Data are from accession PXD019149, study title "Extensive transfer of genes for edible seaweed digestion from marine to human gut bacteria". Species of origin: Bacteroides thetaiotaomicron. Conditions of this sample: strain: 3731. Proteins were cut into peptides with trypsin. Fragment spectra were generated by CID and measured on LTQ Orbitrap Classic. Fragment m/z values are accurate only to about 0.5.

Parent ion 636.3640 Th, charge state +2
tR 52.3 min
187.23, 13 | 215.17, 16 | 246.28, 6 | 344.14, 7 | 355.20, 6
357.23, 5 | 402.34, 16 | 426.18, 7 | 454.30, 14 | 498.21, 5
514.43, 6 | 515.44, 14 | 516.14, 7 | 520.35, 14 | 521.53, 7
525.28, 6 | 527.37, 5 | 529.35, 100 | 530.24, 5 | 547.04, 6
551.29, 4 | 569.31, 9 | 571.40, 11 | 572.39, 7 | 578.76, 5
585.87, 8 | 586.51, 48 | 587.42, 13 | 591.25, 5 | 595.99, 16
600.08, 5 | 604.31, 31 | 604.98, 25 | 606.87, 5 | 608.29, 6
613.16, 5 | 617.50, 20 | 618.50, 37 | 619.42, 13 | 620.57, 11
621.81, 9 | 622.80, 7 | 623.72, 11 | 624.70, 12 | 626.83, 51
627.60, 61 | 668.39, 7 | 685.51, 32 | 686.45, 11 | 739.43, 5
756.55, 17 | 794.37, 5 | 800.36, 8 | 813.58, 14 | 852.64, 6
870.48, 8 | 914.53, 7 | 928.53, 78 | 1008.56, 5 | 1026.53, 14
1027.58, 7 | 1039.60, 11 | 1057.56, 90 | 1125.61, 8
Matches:
1. TLEN(+0.98)GAVALGVVK, high
Modifications: deamidation on N4; Calculated mass: 1270.7133 Da; Explained intensity: 59%; Bonds covered: 11 of 12; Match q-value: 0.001; Protein: Na(+)-translocating NADH-quinone reductase subunit C (nqrC, A0A6I0QNP5); Position in protein: 173-185; Taxon: Bacteroides thetaiotaomicron; Observed mass: 1270.713 Da; Order not fixed by the main ion series: G10-V11
Ions assigned:
187.23,a2
215.17,b2
246.28,y2
344.14,b3
402.34,y4
498.21,b5-H2O
515.44,y5
516.14,b5
520.35,y11-H2O^2
529.35,y11^2
569.31,b6-H2O
585.87,y12^2
586.51,y6
627.60,precursor-H2O^2
685.51,y7
756.55,y8
813.58,y9
852.64,b9-H2O
870.48,b9
928.53,y10
1008.56,b11-H2O
1026.53,b11
1027.58,b11 M+1
1039.60,y11-H2O
1057.56,y11
1125.61,b12